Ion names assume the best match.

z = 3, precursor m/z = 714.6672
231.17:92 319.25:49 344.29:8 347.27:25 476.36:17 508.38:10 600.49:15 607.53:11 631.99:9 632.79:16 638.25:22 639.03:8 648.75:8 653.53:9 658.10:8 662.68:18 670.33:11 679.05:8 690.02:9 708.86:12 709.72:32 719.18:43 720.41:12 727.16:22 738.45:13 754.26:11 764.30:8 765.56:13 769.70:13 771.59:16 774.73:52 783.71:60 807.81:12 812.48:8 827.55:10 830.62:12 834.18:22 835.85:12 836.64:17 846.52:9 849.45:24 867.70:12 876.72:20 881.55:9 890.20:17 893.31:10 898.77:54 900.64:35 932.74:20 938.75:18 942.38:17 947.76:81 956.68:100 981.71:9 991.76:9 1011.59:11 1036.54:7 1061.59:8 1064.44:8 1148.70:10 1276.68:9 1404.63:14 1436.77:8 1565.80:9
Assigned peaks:
231.17  y2 +PD
344.29  y3 +I
738.45  y6 +HEK
690.02  y11++
754.26  y13++ +GA
834.18  y14++ +C[Carbamidomethyl]
898.77  y15++ +E
991.76  y16++ +W
347.27  b2 +C[Carbamidomethyl]W
476.36  b3 +E
764.30  b6 +C[Carbamidomethyl]GA
1064.44  b8 +HY
653.53  b10++ +KL
1404.63  b11 +V
771.59  b12++ +H
835.85  b13++ +E
956.68  b15++ +KI
638.25  b15+++
1061.59  y9-NH3
947.76  b15-H2O++
319.25  a2
1036.54  a8
708.86  precursor-H2O+++
Putative peptide: C[Carbamidomethyl]WEC[Carbamidomethyl]GAHYKLVHEKIPD - high, 99%
Elemental formula: C95H140N26O27S2
Monoisotopic mass: 2140.9823 Da
Cleavages seen: 12 of 16
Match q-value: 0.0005
Protein match: Cytochrome c oxidase subunit 5B, mitochondrial (COX5B, A0ABM5G0W0)
Position in protein: 113-129
Organism: Pogona vitticeps
Order not fixed by the main ion series: G5-A6, H7-Y8, K9-L10, P16-D17

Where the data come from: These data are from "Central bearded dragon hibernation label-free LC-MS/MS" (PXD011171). organism=Pogona vitticeps. Protein cleavage by trypsin. The instrument in this experiment was Orbitrap Fusion Lumos. Low-resolution MS/MS; allow 0.5 m/z on fragment masses.